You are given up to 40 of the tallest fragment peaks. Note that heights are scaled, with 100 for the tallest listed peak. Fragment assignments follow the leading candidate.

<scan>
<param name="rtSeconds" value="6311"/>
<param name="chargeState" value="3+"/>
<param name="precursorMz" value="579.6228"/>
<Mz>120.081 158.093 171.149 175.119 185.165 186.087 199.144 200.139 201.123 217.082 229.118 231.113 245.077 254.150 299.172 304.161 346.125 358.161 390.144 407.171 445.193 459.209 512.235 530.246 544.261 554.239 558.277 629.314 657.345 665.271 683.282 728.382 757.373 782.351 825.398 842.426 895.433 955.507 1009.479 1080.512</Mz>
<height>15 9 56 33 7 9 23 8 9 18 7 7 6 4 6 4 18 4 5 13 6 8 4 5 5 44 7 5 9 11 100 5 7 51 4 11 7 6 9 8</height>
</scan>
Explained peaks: 175.119 is y(1) +R; 304.161 is y(2) +E; 407.171 is y(3) +C; 554.239 is y(4) +F; 683.282 is y(5) +E; 782.351 is y(6) +V; 895.433 is y(7) +L; 1009.479 is y(8) +N; 1080.512 is y(9) +A; 199.144 is b(2) +VV; 544.261 is b(5) +TDE; 657.345 is b(6) +L; 728.382 is b(7) +A; 842.426 is b(8) +N; 955.507 is b(9) +L; 158.093 is y(1)-17; 390.144 is y(3)-17; 665.271 is y(5)-18; 825.398 is b(8)-17; 171.149 is a(2); 186.087 is internal AN; 201.123 is internal VT; 217.082 is internal TD; 229.118 is internal VE; 245.077 is internal DE; 299.172 is internal LAN; 346.125 is internal TDE; 358.161 is internal DEL; 445.193 is internal VTDE; 459.209 is internal TDEL; 120.081 is imm(F)
Putative peptide: VVTDELANLVEFCER (confident, 99%)
PTMs: none
Calculated monoisotopic mass: 1735.8451 Da
Intensity explained: 91%
Cleavages seen: 11 of 14
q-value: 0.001
Precursor neutral mass: 1735.847 Da
Order taken from the database: T3-E5

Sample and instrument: Digestion enzyme: trypsin. Run on Q Exactive.